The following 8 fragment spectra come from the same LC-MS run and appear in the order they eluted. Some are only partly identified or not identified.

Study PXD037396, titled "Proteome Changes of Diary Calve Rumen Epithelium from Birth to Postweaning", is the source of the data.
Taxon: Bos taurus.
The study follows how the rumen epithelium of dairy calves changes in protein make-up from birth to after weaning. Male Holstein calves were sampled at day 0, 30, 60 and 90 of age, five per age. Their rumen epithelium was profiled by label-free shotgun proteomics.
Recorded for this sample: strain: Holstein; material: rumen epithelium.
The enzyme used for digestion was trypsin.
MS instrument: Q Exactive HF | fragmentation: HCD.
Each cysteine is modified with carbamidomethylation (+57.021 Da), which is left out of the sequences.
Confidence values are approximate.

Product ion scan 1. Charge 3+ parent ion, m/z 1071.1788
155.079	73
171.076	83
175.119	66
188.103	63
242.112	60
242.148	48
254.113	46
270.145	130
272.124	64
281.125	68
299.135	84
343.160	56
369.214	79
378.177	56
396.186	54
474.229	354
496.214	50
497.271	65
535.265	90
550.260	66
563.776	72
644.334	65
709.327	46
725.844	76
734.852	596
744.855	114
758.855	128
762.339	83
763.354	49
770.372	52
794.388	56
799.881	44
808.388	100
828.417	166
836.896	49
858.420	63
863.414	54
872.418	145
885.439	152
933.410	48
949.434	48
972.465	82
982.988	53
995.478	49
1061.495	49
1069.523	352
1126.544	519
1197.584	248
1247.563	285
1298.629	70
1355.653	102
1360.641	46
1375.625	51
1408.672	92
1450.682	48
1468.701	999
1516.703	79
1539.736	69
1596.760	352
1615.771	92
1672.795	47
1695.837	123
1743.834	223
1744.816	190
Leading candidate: GPSGPPGPDGNKGEP(ox)GVVGAP(ox)GTAGPSGPSGLP(ox)GER
Certainty: 70%
Explained peaks:
mz,ion
1468.701,y16
734.852,y16^2
1126.544,y12
474.229,y4
1069.523,y11
1596.760,y18
1247.563,b14
1197.584,y13
1743.834,b20
828.417,y8
885.439,y9
872.418,b20^2
270.145,internal P(ox)GV
758.855,b17^2
1695.837,y19
1355.653,y15
808.388,b18^2
1615.771,b18
1408.672,y31^2
535.265,y11^2
299.135,b4
762.339,b9
171.076,internal P(ox)G
972.465,y10
369.214,internal P(ox)GVV
1516.703,b17
725.844,y16-H2O^2
155.079,b2
563.776,y12^2
1298.629,y14
1539.736,y17
281.125,b4-H2O
550.260,b7
175.119,y1
497.271,internal P(ox)GVVGA
644.334,y6
272.124,internal P(ox)GT
242.112,b3
378.177,b5-H2O
343.160,internal AP(ox)GT
396.186,b5
863.414,b20-H2O^2
982.988,y22^2
770.372,y17^2
1061.495,b12
836.896,b19^2
1450.682,y16-H2O
933.410,b11
1672.795,b19
709.327,b16^2
1360.641,b32-H2O^2
254.113,internal P(ox)GT-H2O
799.881,b18-NH3^2

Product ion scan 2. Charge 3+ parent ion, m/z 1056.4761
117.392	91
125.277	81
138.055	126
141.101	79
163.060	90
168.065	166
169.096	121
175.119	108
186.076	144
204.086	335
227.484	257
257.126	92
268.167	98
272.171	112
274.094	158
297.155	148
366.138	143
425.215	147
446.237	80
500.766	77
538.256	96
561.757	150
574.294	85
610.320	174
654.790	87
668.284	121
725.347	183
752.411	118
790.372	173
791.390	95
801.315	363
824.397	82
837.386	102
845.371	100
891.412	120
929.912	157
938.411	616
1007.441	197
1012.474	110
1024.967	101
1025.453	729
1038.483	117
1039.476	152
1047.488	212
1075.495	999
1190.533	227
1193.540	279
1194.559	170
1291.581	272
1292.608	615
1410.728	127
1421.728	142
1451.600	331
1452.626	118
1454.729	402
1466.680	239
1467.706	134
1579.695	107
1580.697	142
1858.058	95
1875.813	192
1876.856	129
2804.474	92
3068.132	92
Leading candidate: PGVLQDDQGDPAVPAQQCTDPSTSEQSSPR
Certainty: 98%
Explained peaks:
mz,ion
1075.495,y10
1025.453,b10
938.411,y17^2
1292.608,b13
1451.600,y13
1193.540,b12
1291.581,y12
1190.533,y11
1007.441,b10-H2O
1875.813,y17
725.347,b7
610.320,b6
790.372,y7
929.912,y17-NH3^2
297.155,internal PAQ
425.215,internal PAQQ
1876.856,b18
169.096,internal PA
891.412,y8
272.171,y2
175.119,y1
845.371,y15-H2O^2
268.167,internal PAV
538.256,y10^2
257.126,internal QQ
574.294,y5
446.237,y4
141.101,internal PA-CO

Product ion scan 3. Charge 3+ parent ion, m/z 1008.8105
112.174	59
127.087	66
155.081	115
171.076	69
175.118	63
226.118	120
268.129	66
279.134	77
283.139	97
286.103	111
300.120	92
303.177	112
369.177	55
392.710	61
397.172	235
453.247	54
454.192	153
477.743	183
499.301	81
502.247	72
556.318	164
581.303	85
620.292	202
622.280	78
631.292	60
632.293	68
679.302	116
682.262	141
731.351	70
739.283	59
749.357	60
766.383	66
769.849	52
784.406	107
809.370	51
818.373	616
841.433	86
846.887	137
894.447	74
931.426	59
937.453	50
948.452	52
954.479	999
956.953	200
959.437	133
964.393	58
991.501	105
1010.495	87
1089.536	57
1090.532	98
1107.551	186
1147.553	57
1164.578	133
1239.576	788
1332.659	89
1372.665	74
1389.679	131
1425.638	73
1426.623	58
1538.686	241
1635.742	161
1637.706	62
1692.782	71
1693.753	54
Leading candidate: GPQGLQGQQGGVGPAGPP(ox)GEP(ox)GDP(ox)GPMGPVGAR
Certainty: 75%
Explained peaks:
mz,ion
954.479,y10
1239.576,y13
818.373,y17^2
1538.686,y16
397.172,internal PP(ox)GE
620.292,y13^2
1107.551,b12
477.743,y10^2
556.318,y6
1635.742,y17
846.887,y18^2
1164.578,b13
959.437,y21^2
1389.679,b16
226.118,internal PQ
155.081,b2
303.177,y3
286.103,internal P(ox)GD
784.406,y8
1090.532,b12-NH3
283.139,b3
300.120,internal P(ox)GE
1332.659,b15
841.433,y9
581.303,b6
499.301,y5
1372.665,b16-NH3
894.447,b9
1425.638,y15
171.076,internal P(ox)G
127.087,a2
766.383,b8
268.129,internal GPP(ox)
175.118,y1
392.710,y8^2
749.357,b8-NH3
1147.553,b13-NH3
1089.536,b12-H2O
453.247,b5
769.849,y16^2
809.370,y17-H2O^2
937.453,y10-NH3

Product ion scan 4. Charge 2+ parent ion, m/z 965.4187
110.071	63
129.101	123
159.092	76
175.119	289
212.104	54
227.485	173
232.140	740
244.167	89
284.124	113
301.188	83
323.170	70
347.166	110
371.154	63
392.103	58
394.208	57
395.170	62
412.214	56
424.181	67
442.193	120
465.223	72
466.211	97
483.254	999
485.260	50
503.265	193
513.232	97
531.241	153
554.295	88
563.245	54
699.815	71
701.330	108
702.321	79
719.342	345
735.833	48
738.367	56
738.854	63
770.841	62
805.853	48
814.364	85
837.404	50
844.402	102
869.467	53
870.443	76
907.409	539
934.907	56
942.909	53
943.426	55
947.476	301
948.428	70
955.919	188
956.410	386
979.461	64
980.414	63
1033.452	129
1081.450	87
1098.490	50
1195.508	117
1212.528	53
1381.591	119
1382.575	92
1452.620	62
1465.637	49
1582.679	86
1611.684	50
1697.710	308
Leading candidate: DSVSAAWNTYDTDRDGR with an M+1 precursor
Certainty: 99%
Explained peaks:
mz,ion
232.140,y2
907.409,y16^2
956.410,precursor-NH3^2
719.342,y6
1697.710,b15
175.119,y1
503.265,y4
955.919,precursor-H2O^2
531.241,b6
442.193,b5-H2O
1381.591,y11-NH3
1195.508,y10-NH3
284.124,b3-H2O
347.166,y3
701.330,y6-H2O
513.232,b6-H2O
1081.450,y9-NH3
1582.679,b14
814.364,y14^2
702.321,y6-NH3
159.092,imm W
699.815,y11^2
371.154,b4-H2O
980.414,y8-NH3
770.841,y13^2
1452.620,y12-NH3
1212.528,y10
1098.490,y9
485.260,y4-H2O
805.853,y14-NH3^2

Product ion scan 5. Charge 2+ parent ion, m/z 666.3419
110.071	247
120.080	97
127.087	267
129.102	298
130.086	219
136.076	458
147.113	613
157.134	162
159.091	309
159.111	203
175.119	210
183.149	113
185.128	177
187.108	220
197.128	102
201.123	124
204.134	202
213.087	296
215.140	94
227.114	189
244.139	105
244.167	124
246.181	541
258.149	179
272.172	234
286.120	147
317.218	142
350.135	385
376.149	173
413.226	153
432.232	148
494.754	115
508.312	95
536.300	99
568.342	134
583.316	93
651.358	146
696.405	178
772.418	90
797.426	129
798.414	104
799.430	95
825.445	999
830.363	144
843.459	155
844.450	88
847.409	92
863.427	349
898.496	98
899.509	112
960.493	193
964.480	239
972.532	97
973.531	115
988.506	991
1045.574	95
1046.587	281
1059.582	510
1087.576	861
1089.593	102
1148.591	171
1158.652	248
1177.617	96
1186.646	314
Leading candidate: PDYLATVDVNPK
Certainty: 99%
Explained peaks:
mz,ion
825.445,y8-H2O
147.113,y1
136.076,imm Y
129.102,y1-H2O
213.087,b2
130.086,y1-NH3
376.149,b3
843.459,y8
413.226,y8-H2O^2
244.167,y2
772.418,y7

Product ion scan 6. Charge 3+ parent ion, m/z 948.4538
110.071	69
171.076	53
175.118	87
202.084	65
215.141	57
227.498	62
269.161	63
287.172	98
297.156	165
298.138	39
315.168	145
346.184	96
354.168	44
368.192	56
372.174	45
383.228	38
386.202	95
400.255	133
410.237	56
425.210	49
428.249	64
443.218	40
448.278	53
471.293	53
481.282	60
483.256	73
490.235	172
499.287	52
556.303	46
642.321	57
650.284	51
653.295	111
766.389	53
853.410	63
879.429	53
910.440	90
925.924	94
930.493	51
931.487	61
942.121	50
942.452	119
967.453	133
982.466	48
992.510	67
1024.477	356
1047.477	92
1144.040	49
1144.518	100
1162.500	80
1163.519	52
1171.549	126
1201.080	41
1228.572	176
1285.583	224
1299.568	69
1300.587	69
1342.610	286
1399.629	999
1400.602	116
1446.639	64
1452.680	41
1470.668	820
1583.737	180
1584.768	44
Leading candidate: ELEALGHELPGHLFHDDELQTDGNR with an M+1 precursor
Certainty: 99%
Explained peaks:
mz,ion
942.452,precursor-NH3^3
346.184,y3
925.924,y16^2
1047.477,y9
175.118,y1
1162.500,y10
1299.568,y11
110.071,imm H
1300.587,y23^2
992.510,b9
1446.639,y12
642.321,b12^2
215.141,a2
879.429,b8
650.284,y11^2
942.121,precursor-H2O^3
425.210,b4-H2O
1144.040,y20^2
982.466,y17^2
556.303,b5
372.174,b3
354.168,b3-H2O
443.218,b4

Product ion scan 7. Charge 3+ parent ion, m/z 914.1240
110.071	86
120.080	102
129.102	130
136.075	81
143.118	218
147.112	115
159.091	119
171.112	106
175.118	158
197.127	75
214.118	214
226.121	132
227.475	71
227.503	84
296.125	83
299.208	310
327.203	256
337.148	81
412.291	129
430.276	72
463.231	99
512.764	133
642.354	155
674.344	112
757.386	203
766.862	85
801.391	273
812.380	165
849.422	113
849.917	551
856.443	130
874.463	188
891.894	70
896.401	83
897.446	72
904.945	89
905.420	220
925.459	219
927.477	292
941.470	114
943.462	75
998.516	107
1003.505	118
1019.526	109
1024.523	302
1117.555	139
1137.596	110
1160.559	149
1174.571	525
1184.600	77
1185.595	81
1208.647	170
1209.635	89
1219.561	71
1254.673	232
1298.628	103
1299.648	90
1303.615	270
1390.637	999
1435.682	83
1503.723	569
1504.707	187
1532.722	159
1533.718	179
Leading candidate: IGCHGSSLLVLAPSEAEYVN(deam)SLASHK
Certainty: 98%
Explained peaks:
mz,ion
849.917,y16-H2O^2
1024.523,b10
925.459,b9
143.118,a2
757.386,y7
1533.718,y14+i
1208.647,b12
812.380,b8
1532.722,y14
642.354,y6
512.764,b10^2
856.443,y8
129.102,y1-H2O
147.112,y1
1137.596,b11
1019.526,y9
171.112,b2
463.231,b9^2
110.071,imm H
766.862,y14^2
1435.682,y13
1185.595,b23^2
136.075,imm Y

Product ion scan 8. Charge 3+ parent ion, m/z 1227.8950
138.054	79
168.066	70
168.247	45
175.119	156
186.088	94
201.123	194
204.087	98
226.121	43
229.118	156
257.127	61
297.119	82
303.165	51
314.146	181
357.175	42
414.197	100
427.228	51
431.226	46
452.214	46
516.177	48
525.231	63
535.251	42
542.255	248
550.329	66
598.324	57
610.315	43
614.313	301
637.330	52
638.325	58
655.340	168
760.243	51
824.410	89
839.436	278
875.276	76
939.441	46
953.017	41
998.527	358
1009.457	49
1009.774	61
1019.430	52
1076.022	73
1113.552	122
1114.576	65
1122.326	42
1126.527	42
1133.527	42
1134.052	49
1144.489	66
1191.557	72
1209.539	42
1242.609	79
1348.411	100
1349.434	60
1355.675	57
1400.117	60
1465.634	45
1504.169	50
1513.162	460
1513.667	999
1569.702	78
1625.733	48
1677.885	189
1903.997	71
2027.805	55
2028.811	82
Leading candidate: DIGQQLPECEEDDSCPEPPKIEN(deam)GYVEYLVR with an M+2 precursor
Certainty: 90%
Explained peaks:
mz,ion
1513.667,y25^2+i
1513.162,y25^2
998.527,y8
839.436,y14^2
542.255,b5
201.123,a2
1677.885,y14
314.146,internal GQQ
655.340,b6
229.118,b2
175.119,y1
1113.552,y9
414.197,b4
186.088,internal GQ
1242.609,y10
1569.702,y26^2
1076.022,y18^2
1903.997,y16
550.329,y4
525.231,b5-NH3
1400.117,y23^2
638.325,b6-NH3
1355.675,y11
637.330,b6-H2O
427.228,internal IGQQ
760.243,internal PECEED
1504.169,y25-H2O^2
516.177,internal PECE
1133.527,y19^2